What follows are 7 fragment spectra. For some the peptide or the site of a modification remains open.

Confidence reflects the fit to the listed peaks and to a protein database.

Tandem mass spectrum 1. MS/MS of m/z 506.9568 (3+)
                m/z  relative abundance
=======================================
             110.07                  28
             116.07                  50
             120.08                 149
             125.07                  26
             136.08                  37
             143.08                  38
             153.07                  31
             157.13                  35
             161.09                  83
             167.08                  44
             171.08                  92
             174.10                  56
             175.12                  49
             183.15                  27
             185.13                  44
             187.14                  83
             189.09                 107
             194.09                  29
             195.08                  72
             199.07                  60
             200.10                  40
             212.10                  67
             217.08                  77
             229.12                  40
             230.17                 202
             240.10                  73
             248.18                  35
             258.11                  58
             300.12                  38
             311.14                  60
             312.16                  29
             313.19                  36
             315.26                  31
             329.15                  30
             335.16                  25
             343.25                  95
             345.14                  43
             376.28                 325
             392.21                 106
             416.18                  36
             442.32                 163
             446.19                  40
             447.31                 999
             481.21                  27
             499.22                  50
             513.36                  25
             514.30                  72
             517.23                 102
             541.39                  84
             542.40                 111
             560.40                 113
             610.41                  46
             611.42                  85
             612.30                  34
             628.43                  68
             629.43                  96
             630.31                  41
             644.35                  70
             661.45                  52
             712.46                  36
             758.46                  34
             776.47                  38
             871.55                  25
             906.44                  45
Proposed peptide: TSEQALLDTIAK(tmt)
Confidence: 99%
Mass error: -1.2 ppm
Order not fixed by the main ion series: T1-S2, E3-Q4
Ion assignments: 157.13 -> int(AL-CO) | 161.09 -> a2+ | 171.08 -> b2-H2O+ | 185.13 -> int(AL) | 189.09 -> b2+ | 199.07 -> int(SE-H2O) | 200.10 -> int(QA) | 217.08 -> int(SE) | 229.12 -> int(LD) | 230.17 -> cleaved tag | 240.10 -> int(EQ-H2O) | 258.11 -> int(EQ) | 300.12 -> b3-H2O+ | 311.14 -> int(EQA-H2O) | 313.19 -> int(QAL) | 329.15 -> int(EQA) | 345.14 -> int(SEQ) | 376.28 -> y1+ | 416.18 -> int(SEQA) | 446.19 -> b4+ | 447.31 -> y2+ | 499.22 -> b5-H2O+ | 517.23 -> b5+ | 560.40 -> y3+ | 612.30 -> b6-H2O+ | 630.31 -> b6+ | 661.45 -> y4+ | 758.46 -> y5-H2O+ | 776.47 -> y5+ | 871.55 -> y6-H2O+

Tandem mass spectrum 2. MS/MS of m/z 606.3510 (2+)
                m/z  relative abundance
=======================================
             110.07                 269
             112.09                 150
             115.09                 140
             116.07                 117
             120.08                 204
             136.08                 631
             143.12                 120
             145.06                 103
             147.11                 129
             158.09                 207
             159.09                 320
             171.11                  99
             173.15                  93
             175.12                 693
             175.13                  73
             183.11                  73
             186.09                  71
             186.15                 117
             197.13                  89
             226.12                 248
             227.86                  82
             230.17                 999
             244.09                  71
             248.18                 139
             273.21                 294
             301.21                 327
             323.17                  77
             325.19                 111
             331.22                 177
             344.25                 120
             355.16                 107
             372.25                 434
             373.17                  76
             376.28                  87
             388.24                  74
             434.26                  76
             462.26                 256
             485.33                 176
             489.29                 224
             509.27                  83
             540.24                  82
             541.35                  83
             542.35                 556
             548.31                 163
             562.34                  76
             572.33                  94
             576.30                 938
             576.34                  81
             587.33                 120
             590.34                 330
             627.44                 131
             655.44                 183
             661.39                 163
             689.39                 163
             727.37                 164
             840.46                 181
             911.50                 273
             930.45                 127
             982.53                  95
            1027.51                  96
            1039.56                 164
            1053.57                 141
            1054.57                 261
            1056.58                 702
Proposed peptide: (tmt)-AAIGIVD(-h2o)GER
Confidence: 75%
Lower-ranked matches: (tmt)-AAIGIVDGE(-h2o)R (confidence 10%)
Ion assignments, assuming the first: 112.09 -> immonium R-NH3 | 158.09 -> y1-NH3+ | 175.12 -> y1+ | 230.17 -> cleaved tag | 273.21 -> a1+ | 301.21 -> b1+ | 344.25 -> a2+ | 372.25 -> b2+ | 485.33 -> b3+ | 540.24 -> y5-NH3+ | 542.35 -> b4+ | 627.44 -> a5+ | 655.44 -> b5+ | 727.37 -> y7+ | 840.46 -> y8+ | 911.50 -> y9+

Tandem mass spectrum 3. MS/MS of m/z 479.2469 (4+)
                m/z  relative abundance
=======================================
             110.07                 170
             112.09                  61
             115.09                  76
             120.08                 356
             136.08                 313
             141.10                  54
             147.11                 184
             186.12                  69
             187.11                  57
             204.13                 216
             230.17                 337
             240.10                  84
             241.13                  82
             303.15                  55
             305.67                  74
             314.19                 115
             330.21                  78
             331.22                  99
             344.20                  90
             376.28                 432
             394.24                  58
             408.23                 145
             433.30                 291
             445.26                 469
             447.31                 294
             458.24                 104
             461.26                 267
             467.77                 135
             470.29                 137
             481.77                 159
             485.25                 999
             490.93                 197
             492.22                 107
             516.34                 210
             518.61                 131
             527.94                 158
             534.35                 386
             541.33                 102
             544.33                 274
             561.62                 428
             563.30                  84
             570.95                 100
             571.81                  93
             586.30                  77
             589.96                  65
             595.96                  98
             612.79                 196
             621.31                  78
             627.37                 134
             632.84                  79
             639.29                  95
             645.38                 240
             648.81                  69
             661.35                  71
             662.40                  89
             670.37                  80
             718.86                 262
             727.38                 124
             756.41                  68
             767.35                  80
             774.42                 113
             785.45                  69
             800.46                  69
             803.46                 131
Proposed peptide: TRAEQFYRGDQEGK(tmt)
Confidence: 85%
Mass error: -0.5 ppm
Order not fixed by the main ion series: T1-E4, F6-D10, Q11-E12
Ion assignments: 112.09 -> immonium R-NH3 | 120.08 -> immonium F | 136.08 -> immonium Y | 230.17 -> cleaved tag | 241.13 -> b2-NH3+ | 376.28 -> y1+ | 433.30 -> y2+ | 458.24 -> b4+ | 492.22 -> int(YRGD) | 544.33 -> y3-H2O+ | 586.30 -> b5+ | 612.79 -> b10++

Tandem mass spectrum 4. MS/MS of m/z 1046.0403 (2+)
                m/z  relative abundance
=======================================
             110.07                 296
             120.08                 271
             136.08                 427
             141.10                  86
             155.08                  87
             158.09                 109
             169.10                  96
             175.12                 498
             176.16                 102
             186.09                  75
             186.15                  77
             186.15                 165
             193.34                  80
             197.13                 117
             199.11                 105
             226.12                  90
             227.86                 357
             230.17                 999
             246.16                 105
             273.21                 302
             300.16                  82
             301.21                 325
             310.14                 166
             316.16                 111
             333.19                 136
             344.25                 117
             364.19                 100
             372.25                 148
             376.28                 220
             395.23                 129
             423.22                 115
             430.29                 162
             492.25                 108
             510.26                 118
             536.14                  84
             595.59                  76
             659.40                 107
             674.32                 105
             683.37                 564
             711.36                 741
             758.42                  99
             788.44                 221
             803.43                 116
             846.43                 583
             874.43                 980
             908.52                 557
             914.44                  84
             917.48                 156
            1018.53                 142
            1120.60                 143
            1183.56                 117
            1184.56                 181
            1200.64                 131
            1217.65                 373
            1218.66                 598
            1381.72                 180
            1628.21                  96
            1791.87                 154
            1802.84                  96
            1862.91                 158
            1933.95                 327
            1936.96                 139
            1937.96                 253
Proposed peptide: (tmt)-AAN(-nh3)NGAYPPDLSYIVSAR
Confidence: 35%
Lower-ranked matches: (tmt)-AANN(-nh3)GAYPPDLSYIVSAR (confidence 35%)
Ion assignments, assuming the first: 136.08 -> immonium Y | 158.09 -> y1-NH3+ | 175.12 -> y1+ | 230.17 -> cleaved tag | 246.16 -> y2+ | 273.21 -> a1+ | 301.21 -> b1+ | 310.14 -> int(PPD) | 316.16 -> y3-NH3+ | 333.19 -> y3+ | 344.25 -> a2+ | 364.19 -> int(LSY) | 372.25 -> b2+ | 423.22 -> int(PPDL) | 510.26 -> int(PPDLS) | 683.37 -> a6+ | 711.36 -> b6+ | 846.43 -> a7+ | 874.43 -> b7+ | 908.52 -> y8+ | 1120.60 -> y10+ | 1183.56 -> b10+ | 1200.64 -> y11-NH3+ | 1217.65 -> y11+

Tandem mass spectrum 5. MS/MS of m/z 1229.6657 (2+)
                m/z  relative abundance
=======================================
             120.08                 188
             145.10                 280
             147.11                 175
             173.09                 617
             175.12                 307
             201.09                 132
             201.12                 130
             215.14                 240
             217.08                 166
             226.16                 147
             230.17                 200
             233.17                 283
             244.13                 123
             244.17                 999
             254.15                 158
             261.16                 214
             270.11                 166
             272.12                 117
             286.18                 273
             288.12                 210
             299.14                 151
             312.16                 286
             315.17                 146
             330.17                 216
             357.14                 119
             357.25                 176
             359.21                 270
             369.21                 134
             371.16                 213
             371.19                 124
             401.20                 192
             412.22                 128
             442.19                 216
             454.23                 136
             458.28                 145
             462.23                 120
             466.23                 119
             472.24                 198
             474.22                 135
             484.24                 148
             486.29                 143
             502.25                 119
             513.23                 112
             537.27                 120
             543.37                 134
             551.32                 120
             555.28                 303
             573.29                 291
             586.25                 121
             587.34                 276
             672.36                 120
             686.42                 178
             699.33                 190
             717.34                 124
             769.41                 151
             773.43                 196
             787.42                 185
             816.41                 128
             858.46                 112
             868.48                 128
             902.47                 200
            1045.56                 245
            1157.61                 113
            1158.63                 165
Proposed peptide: (tmt)-EVSIDEVLSVPAYLLFYDR with an M+1 precursor
Confidence: 75%
Ion assignments: 120.08 -> immonium F | 175.12 -> y1+ | 230.17 -> cleaved tag | 359.21 -> b1+ | 458.28 -> b2+ | 672.36 -> y11++ | 773.43 -> b5+ | 902.47 -> b6+

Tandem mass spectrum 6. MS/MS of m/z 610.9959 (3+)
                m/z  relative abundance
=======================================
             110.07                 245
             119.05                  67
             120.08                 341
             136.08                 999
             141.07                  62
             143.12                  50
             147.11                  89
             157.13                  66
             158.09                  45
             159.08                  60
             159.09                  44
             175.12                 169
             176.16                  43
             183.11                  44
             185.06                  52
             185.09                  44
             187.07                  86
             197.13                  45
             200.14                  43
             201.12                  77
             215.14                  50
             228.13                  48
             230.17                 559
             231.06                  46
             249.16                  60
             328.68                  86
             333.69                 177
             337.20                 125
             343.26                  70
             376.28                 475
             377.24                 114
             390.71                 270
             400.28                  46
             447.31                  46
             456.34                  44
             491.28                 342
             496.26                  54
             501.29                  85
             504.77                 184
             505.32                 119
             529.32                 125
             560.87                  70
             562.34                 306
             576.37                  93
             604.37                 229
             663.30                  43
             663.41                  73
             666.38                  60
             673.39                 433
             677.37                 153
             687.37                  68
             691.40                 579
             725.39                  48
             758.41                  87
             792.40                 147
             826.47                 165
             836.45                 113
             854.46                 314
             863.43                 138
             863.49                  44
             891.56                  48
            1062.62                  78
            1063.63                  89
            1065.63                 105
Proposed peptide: (tmt)-FNLSYIADDGEK(tmt) with an M+1 precursor
Confidence: 99%
Order not fixed by the main ion series: none
Ion assignments: 120.08 -> immonium F | 136.08 -> immonium Y | 159.08 -> int(AD-CO) | 183.11 -> int(LS-H2O) | 187.07 -> int(AD) | 200.14 -> int(NL-CO) | 201.12 -> int(LS) | 228.13 -> int(NL) | 230.17 -> cleaved tag | 231.06 -> int(DD) | 376.28 -> y1+ | 377.24 -> b1+ | 491.28 -> b2+ | 505.32 -> y2+ | 562.34 -> y3+ | 576.37 -> a3+ | 604.37 -> b3+ | 663.41 -> a4+ | 673.39 -> b4-H2O+ | 677.37 -> y4+ | 691.40 -> b4+ | 792.40 -> y5+ | 826.47 -> a5+ | 836.45 -> b5-H2O+ | 854.46 -> b5+ | 863.43 -> y6+

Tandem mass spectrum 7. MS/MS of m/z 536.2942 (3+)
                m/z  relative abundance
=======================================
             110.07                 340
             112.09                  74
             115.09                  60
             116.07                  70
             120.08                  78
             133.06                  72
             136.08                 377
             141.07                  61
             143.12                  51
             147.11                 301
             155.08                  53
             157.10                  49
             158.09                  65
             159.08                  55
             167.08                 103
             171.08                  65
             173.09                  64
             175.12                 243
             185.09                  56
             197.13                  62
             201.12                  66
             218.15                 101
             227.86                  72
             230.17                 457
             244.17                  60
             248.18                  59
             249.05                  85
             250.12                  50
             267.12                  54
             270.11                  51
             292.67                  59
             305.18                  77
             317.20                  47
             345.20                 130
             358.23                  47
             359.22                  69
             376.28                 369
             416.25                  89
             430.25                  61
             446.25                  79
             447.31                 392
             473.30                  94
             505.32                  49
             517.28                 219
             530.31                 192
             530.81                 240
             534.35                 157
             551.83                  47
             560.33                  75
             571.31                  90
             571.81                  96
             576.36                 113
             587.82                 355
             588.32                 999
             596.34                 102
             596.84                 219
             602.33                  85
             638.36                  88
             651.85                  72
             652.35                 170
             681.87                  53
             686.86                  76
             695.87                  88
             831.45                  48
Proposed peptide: (tmt)-SEAAPSTSAEAK(tmt)
Confidence: 90%
Mass error: -0.5 ppm
Order not fixed by the main ion series: P5-A9
Ion assignments: 230.17 -> cleaved tag | 317.20 -> b1+ | 376.28 -> y1+ | 446.25 -> b2+ | 447.31 -> y2+ | 517.28 -> b3+ | 560.33 -> a4+ | 576.36 -> y3+ | 588.32 -> b4+

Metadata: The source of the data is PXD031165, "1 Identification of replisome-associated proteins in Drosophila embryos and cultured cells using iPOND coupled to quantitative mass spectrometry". Biological source: Drosophila melanogaster. Recorded for this sample: extract: iPOND streptavidin pull-down of EdU-labelled nascent chromatin; multiplexed conditions: EdU pulse and thymidine chase replicates. Digestion was done with trypsin. The technique used to fragment the peptides was HCD.